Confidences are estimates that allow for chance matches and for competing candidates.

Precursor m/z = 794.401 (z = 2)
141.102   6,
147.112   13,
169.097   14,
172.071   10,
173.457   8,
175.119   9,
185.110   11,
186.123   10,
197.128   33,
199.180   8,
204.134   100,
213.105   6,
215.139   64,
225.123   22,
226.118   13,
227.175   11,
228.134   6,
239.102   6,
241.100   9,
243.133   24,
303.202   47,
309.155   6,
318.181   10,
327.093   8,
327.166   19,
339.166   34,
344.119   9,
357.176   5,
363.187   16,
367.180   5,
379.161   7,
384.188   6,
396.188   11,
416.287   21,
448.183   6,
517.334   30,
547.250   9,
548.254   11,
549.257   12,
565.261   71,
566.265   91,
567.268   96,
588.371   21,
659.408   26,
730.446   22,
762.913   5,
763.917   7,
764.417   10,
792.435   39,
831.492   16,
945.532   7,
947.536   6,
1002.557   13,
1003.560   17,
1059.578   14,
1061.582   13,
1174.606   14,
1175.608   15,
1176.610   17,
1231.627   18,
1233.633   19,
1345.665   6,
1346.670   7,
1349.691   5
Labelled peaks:
  147.112 y1
  204.134 y2
  303.202 y3
  416.287 y4
  517.334 y5
  588.371 y6
  659.408 y7
  730.446 y8
  831.492 y9
  945.532 y10
  1002.557 y11
  1059.578 y12
  1174.606 y13
  1231.627 y14
  1345.665 y15
  243.133 b2
  357.176 b3
  186.123 y2-H2O
  225.123 b2-H2O
  339.166 b3-H2O
  396.188 b4-H2O
  215.139 a2
  172.071 NG internal
  228.134 LN internal
  344.119 NGN[Deamidated]G internal
  1175.608 y13 iso1
  1176.610 y13 iso2
  1346.670 y15 iso1
Putative peptide: ELNGN[Deamidated]GGNTAAATLVGK
P(correct): 99%
Also possible: n/a
Chemical formula: C65H110N20O26 | Calculated mass: 1586.7900 Da | Share of listed intensity explained: 49% | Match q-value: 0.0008 | Neutral mass: 1586.787 Da | Residues the ladder does not order: E1-L2

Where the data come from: Digest: trypsin. Data were collected with HCD fragmentation on Orbitrap Fusion.